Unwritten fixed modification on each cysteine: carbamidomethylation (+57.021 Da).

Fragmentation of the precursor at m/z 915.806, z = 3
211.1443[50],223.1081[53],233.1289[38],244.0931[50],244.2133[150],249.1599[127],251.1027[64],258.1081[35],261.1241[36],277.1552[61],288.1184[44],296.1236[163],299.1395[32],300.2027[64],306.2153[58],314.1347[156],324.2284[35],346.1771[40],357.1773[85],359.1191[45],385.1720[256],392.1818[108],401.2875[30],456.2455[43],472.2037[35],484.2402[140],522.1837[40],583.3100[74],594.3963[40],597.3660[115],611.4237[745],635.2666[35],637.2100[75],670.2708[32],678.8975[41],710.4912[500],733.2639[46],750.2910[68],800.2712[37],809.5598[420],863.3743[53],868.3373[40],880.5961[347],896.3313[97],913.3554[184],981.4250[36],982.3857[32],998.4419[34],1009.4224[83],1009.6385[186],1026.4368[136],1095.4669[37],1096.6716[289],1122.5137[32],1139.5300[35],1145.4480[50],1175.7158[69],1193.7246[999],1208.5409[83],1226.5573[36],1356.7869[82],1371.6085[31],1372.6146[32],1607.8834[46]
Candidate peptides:
  LYDYDNEIISYYPSEAVVPIILR | near certain, 99%
Elemental formula: C129H193N27O39
Monoisotopic mass: 2744.3949 Da
Matched intensity: 87%
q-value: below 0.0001
Stretches of unproven order: L1-Y2, Y4-D5, N6-E7, P19-I20, I21-R23
Explained peaks:
mz,ion
401.2875,y_3
611.4237,y_5
306.2153,y_5²⁺
710.4912,y_6
809.5598,y_7
880.5961,y_8
1009.6385,y_9
1096.6716,y_10
1193.7246,y_11
597.3660,y_11²⁺
1356.7869,y_12
678.8975,y_12²⁺
277.1552,b_2
392.1818,b_3
670.2708,b_5
913.3554,b_7
1026.4368,b_8
1139.5300,b_9
1226.5573,b_10
594.3963,y_5-NH3
1175.7158,y_11-H2O
896.3313,b_7-NH3
1009.4224,b_8-NH3
1208.5409,b_10-H2O
1371.6085,b_11-H2O
249.1599,a_2
998.4419,a_8
211.1443,internal-PI
223.1081,internal-SY-CO
233.1289,internal-YP-CO
244.0931,internal-NE
251.1027,internal-SY
261.1241,internal-YP
288.1184,internal-SEA
296.1236,internal-PSE-H2O
314.1347,internal-PSE
324.2284,internal-PII
357.1773,internal-NEI
359.1191,internal-DNE
385.1720,internal-PSEA
472.2037,internal-DNEI
484.2402,internal-PSEAV
522.1837,internal-YDNE
583.3100,internal-PSEAVV
1372.6146,b_11-H2O iso1

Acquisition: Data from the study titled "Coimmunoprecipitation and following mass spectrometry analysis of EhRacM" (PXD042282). This one is from Entamoeba histolytica HM-1:IMSS. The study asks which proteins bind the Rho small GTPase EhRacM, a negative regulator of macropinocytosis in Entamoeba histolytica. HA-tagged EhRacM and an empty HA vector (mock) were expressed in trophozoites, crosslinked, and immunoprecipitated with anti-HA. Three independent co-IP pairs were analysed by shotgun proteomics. Experimental condition: strain: HM-1:IMSS; material: trophozoites; genotype: empty vector (pEhEx-HA mock); treatment: DSP crosslinking; medium: BIS medium; extract: anti-HA co-immunoprecipitation eluate. For digestion, trypsin was used. Instrument: Orbitrap Fusion Lumos.